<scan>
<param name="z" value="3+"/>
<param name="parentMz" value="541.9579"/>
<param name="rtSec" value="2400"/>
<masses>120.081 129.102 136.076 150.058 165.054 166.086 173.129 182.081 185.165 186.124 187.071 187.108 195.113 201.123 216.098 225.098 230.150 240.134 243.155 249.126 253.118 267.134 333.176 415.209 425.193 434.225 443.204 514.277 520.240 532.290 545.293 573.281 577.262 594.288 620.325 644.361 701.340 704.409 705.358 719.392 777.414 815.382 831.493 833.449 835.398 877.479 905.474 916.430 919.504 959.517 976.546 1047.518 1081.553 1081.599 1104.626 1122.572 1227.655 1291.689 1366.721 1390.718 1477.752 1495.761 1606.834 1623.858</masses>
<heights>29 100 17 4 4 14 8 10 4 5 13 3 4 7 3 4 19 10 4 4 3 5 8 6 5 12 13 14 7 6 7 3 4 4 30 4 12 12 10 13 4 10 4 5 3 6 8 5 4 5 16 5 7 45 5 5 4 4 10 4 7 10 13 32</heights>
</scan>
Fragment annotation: imm(F) (120.081), y_2-H2O (187.071), a_2 (230.150), b_2-H2O (240.134), y_3 (333.176), y_4 (434.225), b_4 (520.240), b_5 (577.262), y_6 (620.325), b_6 (705.358), y_7 (719.392), a_8 (877.479), b_8 (905.474), y_9 (919.504), y_11 (1104.626), b_12 (1291.689), y_13 (1366.721), y_14-H2O (1477.752), y_14 (1495.761), parent (1623.858)
Putative peptide: KEFDGKSLVSVTKEG
Confidence in the match: 99%
Theoretical neutral mass: 1622.8516 Da
Matched intensity: 36%
Backbone bonds with an ion: 9 of 14
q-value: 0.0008
Neutral mass: 1622.852 Da
Order taken from the database: F3-D4, S7-L8, S10-V11, K13-G15

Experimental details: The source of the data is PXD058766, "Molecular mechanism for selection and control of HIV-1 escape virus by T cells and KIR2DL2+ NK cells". The study's record names Homo sapiens and Human immunodeficiency virus 1. Conditions of this sample: strain: CD4.221-C*12:02; material: B lymphoblastoid cells; treatment: HIV-1 NL4-3 PolV472A infection; genotype: virus Pol V472A mutant; time: 3 days post infection; extract: HLA class I peptides (W6/32 immunoprecipitation); fraction: odd fraction pool. The peptides were analyzed without enzymatic digestion. The mass spectrometer used for acquisition was Q Exactive HF.